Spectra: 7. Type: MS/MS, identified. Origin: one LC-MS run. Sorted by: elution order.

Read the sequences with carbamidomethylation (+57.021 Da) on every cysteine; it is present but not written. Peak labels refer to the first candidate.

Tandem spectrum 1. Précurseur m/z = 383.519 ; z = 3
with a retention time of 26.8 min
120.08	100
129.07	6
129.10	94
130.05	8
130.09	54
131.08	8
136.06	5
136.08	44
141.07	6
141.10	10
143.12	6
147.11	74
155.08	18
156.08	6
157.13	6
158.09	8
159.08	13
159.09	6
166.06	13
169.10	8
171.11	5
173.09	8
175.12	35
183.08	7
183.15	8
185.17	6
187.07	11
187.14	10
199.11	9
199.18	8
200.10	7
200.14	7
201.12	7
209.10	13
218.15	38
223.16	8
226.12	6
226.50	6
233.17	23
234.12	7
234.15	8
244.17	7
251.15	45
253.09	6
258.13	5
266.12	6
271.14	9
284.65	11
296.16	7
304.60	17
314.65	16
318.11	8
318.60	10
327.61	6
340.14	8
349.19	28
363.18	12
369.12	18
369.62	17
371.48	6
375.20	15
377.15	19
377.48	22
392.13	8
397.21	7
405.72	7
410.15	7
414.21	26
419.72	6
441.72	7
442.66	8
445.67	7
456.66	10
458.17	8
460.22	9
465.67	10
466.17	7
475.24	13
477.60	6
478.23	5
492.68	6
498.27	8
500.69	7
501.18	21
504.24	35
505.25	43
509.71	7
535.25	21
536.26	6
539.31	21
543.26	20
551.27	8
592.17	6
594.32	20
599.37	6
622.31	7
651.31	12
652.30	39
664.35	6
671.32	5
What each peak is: 147.11 -> y1 +K, 218.15 -> y2 +A, 349.19 -> y3 +M, 478.23 -> y4 +E, 535.25 -> y5 +G, 251.15 -> b2 +LH, 414.21 -> b3 +Y, 543.26 -> b4 +E, 671.32 -> b6 +AG, 129.10 -> y1-H2O, 130.09 -> y1-NH3, 200.14 -> y2-H2O, 201.12 -> y2-NH3, 460.22 -> y4-H2O, 223.16 -> a2, 318.11 -> internal GEM, 136.08 -> Y immonium
Putative peptide: LHYEAGEMAK
Estimated probability: 99%
Backbone bonds with an ion: 8 of 9

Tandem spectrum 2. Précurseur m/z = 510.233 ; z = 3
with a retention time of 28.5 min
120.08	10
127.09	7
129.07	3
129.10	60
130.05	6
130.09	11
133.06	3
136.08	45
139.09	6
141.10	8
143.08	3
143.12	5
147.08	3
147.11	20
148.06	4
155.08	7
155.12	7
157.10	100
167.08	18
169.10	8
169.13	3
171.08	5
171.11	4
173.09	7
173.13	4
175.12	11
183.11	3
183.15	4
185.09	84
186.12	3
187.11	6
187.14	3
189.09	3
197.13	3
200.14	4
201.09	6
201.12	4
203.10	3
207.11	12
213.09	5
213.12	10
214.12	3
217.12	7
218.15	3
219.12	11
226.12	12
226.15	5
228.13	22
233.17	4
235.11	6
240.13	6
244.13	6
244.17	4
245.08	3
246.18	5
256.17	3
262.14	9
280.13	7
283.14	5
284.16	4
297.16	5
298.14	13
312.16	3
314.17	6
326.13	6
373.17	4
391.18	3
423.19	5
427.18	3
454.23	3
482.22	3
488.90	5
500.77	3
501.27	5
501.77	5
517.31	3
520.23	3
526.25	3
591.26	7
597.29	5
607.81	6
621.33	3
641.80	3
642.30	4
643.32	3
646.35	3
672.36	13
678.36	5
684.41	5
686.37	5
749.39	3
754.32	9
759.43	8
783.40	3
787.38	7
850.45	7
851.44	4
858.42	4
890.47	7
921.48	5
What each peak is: 147.11 -> y1 +K, 262.14 -> y2 +D, 391.18 -> y3 +E, 520.23 -> y4 +E, 591.26 -> y5 +A, 754.32 -> y6 +Y, 641.80 -> y11 2+, 129.10 -> y1-H2O, 130.09 -> y1-NH3, 244.13 -> y2-H2O, 373.17 -> y3-H2O, 183.11 -> b2-CH4SO, 454.23 -> b5-CH4SO, 219.12 -> a2, 488.90 -> precursor-CH4SO 3+, 136.08 -> Y immonium, 642.30 -> y11 2+ isotope
Putative peptide: M(ox)VAEAEKYAEEDK
Estimated probability: 99%
Backbone bonds with an ion: 7 of 12

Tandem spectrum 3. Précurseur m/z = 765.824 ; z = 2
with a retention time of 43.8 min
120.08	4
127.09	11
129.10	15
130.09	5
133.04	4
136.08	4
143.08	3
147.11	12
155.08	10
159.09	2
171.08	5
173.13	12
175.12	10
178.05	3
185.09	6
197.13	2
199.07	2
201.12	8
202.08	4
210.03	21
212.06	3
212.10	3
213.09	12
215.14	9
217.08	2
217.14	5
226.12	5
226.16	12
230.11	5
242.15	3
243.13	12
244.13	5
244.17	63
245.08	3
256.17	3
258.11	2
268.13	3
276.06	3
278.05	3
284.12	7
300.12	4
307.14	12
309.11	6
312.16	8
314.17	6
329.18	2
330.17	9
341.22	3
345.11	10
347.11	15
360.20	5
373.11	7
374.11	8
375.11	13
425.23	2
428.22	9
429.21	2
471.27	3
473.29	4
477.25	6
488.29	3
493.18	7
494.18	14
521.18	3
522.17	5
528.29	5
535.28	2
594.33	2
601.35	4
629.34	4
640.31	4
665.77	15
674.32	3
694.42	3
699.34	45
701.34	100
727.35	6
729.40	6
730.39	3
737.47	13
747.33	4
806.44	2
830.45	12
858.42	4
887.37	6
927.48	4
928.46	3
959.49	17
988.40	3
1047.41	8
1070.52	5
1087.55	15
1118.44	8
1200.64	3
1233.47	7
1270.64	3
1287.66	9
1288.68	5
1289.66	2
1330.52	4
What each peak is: 147.11 -> y1 +K, 307.14 -> y2 +C, 477.25 -> y4 +GI, 640.31 -> y5 +Y, 727.35 -> y6 +S, 887.37 -> y7 +C, 1047.41 -> y8 +C, 1118.44 -> y9 +A, 1233.47 -> y10 +D, 1330.52 -> y11 +P, 665.77 -> y11 2+, 201.12 -> b2 +LS, 129.10 -> y1-H2O, 130.09 -> y1-NH3, 173.13 -> a2, 133.04 -> C(cam) immonium, 136.08 -> Y immonium
Putative peptide: LSPDACCSYGICK
Estimated probability: 90%
Backbone bonds with an ion: 10 of 12; Protein: Uncharacterized protein (SEUCBS140593_004102, A0ABP0BLG5)

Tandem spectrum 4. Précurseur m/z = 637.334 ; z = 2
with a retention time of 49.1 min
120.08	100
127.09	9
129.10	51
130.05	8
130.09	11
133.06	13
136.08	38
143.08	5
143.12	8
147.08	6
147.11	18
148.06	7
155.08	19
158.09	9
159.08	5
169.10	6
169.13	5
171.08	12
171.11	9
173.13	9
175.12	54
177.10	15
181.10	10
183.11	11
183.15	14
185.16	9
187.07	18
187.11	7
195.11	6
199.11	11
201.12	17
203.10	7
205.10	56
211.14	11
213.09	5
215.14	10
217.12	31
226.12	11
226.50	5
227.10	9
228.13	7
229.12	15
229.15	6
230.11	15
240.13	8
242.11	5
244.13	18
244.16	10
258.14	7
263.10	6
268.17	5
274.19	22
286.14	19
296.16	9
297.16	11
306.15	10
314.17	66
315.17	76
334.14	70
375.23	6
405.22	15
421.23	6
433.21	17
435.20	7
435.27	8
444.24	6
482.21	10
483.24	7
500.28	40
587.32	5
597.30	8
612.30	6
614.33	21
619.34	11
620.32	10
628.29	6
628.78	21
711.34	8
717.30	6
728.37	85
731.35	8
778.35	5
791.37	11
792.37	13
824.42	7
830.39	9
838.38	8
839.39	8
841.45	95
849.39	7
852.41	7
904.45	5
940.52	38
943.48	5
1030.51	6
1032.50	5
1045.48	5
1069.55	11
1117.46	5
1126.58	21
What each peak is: 175.12 -> y1 +R, 274.19 -> y2 +V, 500.28 -> y4 +PE, 614.33 -> y5 +N, 728.37 -> y6 +N, 841.45 -> y7 +I, 421.23 -> y7 2+, 940.52 -> y8 +V, 1069.55 -> y9 +E, 1126.58 -> y10 +G, 205.10 -> b2 +FG, 334.14 -> b3 +E, 433.21 -> b4 +V, 158.09 -> y1-NH3, 597.30 -> y5-NH3, 711.34 -> y6-NH3, 824.42 -> y7-NH3, 177.10 -> a2, 306.15 -> a3, 405.22 -> a4, 159.08 -> internal GE-CO, 187.07 -> internal GE, 199.11 -> internal PE-CO, 201.12 -> internal EV-CO, 227.10 -> internal PE, 228.13 -> internal IN, 229.12 -> internal EV, 286.14 -> internal GEV, 120.08 -> F immonium
Putative peptide: FGEVINNPEVR
Estimated probability: 99%
Backbone bonds with an ion: 9 of 10; Protein: Translational activator of GCN4 (GCN1, A0ABP0BLP1)

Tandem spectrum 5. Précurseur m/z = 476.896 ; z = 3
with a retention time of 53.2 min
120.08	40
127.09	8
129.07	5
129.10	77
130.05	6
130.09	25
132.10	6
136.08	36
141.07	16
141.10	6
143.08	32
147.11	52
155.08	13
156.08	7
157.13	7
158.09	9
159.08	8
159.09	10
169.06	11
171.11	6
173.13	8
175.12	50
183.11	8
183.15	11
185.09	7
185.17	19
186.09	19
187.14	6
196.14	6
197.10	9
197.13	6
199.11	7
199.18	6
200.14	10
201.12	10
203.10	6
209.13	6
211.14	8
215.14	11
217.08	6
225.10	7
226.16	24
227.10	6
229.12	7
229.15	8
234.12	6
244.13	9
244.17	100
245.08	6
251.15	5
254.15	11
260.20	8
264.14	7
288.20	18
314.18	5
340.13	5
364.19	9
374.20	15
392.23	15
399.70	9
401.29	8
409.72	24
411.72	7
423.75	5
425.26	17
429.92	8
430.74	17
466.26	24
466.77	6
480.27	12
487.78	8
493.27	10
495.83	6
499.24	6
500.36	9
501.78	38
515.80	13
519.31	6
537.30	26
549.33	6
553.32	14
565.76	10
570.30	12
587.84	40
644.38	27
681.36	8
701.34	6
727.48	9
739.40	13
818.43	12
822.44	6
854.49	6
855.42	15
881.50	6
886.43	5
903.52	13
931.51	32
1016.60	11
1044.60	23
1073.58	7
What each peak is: 175.12 -> y1 +R, 288.20 -> y2 +L, 425.26 -> y3 +H, 553.32 -> y4 +Q, 739.40 -> y5 +W, 886.43 -> y6 +M(ox), 565.76 -> y8 2+ +DE, 186.09 -> b2 +AN, 822.44 -> y6-CH4SO, 499.24 -> y7-H2O 2+, 169.06 -> b2-NH3, 158.09 -> a2, 159.09 -> W immonium
Putative peptide: ANIDEM(ox)WQHLR
Estimated probability: 90%
Backbone bonds with an ion: 8 of 10

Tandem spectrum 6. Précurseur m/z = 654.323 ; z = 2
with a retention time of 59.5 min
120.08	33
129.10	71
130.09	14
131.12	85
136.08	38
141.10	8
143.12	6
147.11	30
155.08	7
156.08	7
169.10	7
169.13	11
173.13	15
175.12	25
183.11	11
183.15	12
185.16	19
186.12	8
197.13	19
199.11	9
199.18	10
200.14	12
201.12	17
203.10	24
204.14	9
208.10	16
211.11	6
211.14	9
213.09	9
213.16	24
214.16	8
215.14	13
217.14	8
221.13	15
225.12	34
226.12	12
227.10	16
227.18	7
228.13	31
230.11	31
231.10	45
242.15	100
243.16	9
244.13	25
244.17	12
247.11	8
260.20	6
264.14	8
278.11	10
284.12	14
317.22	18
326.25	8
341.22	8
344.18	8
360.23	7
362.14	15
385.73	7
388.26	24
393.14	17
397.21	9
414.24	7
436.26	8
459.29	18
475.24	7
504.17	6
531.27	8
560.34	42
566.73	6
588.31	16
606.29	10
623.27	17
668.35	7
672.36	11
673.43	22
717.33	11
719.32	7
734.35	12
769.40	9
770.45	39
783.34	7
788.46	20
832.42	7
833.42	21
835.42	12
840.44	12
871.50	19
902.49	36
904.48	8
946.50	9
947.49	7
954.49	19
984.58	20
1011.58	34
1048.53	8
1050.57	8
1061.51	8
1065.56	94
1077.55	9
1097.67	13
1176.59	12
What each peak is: 147.11 -> y1 +K, 204.14 -> y2 +G, 360.23 -> y4 +GV, 475.24 -> y5 +D, 606.29 -> y6 +M, 734.35 -> y7 +Q, 833.42 -> y8 +V, 946.50 -> y9 +L, 1077.55 -> y10 +M, 231.10 -> b2 +TE, 362.14 -> b3 +M, 129.10 -> y1-H2O, 130.09 -> y1-NH3, 186.12 -> y2-H2O, 717.33 -> y7-NH3, 213.09 -> b2-H2O, 203.10 -> a2
Putative peptide: TEMLVQMDGVGK
Estimated probability: 90%
Backbone bonds with an ion: 9 of 11

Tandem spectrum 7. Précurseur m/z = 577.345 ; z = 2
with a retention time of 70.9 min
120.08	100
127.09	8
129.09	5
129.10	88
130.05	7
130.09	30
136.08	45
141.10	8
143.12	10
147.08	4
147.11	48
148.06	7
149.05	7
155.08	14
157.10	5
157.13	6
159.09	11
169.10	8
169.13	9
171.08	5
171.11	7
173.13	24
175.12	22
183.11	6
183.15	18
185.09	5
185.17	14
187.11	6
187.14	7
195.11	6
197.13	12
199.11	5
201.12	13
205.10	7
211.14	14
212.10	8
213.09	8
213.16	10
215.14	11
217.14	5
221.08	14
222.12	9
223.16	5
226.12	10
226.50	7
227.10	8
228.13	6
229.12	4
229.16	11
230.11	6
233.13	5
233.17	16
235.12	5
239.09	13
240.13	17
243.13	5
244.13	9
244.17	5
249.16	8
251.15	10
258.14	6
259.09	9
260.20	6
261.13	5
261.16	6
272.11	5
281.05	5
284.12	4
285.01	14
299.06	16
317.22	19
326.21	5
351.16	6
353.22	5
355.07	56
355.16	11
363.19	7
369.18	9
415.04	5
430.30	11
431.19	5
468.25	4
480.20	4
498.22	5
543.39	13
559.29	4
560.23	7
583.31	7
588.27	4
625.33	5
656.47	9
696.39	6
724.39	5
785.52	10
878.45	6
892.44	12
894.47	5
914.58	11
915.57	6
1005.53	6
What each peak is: 147.11 -> y1 +K, 260.20 -> y2 +L, 317.22 -> y3 +G, 430.30 -> y4 +L, 543.39 -> y5 +L, 656.47 -> y6 +I, 785.52 -> y7 +E, 240.13 -> b2 +(pyro)-QK, 369.18 -> b3 +E, 498.22 -> b4 +E, 724.39 -> b6 +IL, 129.10 -> y1-H2O, 130.09 -> y1-NH3, 222.12 -> b2-H2O, 351.16 -> b3-H2O, 480.20 -> b4-H2O
Putative peptide: (pyro)-QKEEILLGLK
Estimated probability: 99%
Backbone bonds with an ion: 8 of 9

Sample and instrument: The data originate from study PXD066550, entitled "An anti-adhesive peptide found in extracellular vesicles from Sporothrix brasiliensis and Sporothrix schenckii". Sample origin: Sporothrix sp. Extracellular vesicles were isolated from two sporotrichosis agents, Sporothrix brasiliensis and Sporothrix schenckii, grown on solid medium, and their protein cargo was characterised by label-free proteomics to find shared and species-specific components. Three biological replicates per species were run, mostly in technical duplicate. The peptides come from proteins digested with trypsin. Which instrument and fragmentation? Orbitrap Exploris 480 and HCD.